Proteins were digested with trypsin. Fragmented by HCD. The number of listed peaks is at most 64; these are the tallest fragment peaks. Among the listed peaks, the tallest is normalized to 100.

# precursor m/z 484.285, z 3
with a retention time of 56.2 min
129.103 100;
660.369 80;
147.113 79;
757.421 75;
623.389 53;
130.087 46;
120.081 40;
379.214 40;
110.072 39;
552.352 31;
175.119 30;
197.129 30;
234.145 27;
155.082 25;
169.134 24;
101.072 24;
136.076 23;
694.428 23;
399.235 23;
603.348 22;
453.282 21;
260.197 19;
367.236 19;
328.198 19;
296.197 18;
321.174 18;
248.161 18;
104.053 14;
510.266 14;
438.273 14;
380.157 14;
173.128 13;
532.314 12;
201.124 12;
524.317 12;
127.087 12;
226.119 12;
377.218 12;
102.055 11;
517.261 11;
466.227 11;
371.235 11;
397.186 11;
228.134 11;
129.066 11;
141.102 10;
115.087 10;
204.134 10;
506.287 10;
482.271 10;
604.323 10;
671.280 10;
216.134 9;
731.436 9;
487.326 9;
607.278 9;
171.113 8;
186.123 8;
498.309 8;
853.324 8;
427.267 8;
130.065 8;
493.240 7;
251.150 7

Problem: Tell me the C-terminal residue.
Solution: Lysine, symbol K.

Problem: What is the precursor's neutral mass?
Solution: It is 1449.833 Da, since (m/z − 1.00728) × 3 gives that value.

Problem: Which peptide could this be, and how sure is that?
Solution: AGKPVVAAPGAGNLTK (confidence 99%)

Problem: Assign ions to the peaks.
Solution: 147.113 -> y1+, 248.161 -> y2+, 532.314 -> y5+, 603.348 -> y6+, 660.369 -> y7+, 757.421 -> y8+, 379.214 -> y8++, 129.066 -> b2+, 453.282 -> b5+, 552.352 -> b6+, 623.389 -> b7+, 694.428 -> b8+, 129.103 -> y1-H2O+, 130.087 -> y1-NH3+, 101.072 -> a2+, 226.119 -> int APG, 296.197 -> int PVV, 367.236 -> int PVVA, 397.186 -> int PGAGN, 438.273 -> int PVVAA, 510.266 -> int PGAGNL

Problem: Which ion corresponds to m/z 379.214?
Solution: m/z 379.214 is labelled y8++, which refers to the last 8 residues (PGAGNLTK), charge 2+.

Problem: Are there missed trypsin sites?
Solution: None present.